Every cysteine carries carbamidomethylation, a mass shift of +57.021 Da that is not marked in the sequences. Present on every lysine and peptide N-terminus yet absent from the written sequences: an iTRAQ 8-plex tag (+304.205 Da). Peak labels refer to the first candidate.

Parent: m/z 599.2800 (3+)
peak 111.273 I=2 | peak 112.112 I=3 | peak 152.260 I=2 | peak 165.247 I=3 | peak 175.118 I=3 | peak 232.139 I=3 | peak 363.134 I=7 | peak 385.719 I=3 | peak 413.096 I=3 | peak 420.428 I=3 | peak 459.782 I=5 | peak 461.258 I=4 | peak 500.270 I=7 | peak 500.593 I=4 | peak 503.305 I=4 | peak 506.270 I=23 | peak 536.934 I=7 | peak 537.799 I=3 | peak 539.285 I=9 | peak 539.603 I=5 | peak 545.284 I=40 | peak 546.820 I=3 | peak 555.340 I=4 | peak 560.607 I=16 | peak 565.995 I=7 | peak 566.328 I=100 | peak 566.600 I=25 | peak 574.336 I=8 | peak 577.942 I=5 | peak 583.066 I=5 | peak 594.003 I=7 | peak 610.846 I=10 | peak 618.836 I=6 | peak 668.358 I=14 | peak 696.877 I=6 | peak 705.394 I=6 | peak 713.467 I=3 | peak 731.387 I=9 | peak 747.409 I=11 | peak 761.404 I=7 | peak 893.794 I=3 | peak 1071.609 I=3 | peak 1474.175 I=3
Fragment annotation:
459.782  b6++
503.305  b7++
546.820  b8++
610.846  b9++
668.358  b10++
696.877  b11++
363.134  y4-H3PO4
731.387  b12-H3PO4++
577.942  precursor-CH4SO+++
Proposed peptides: {"RGSVTLSSQDGS[+79.9663]M[+15.9949]A": "90%"}
Modifications: phosphorylation on S12 and oxidation on M13
Precursor mass error: +3.1 ppm
Intensity explained: 16%
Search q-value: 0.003
Taxon: Phaeodactylum tricornutum

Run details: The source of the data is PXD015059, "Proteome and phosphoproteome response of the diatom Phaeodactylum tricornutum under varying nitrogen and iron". Organism(s): Phaeodactylum tricornutum. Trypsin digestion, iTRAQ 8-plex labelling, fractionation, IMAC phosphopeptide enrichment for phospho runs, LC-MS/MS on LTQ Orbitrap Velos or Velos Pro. Sample details: material: cells. Digestion protease: trypsin. Instrument of acquisition: LTQ Orbitrap Velos.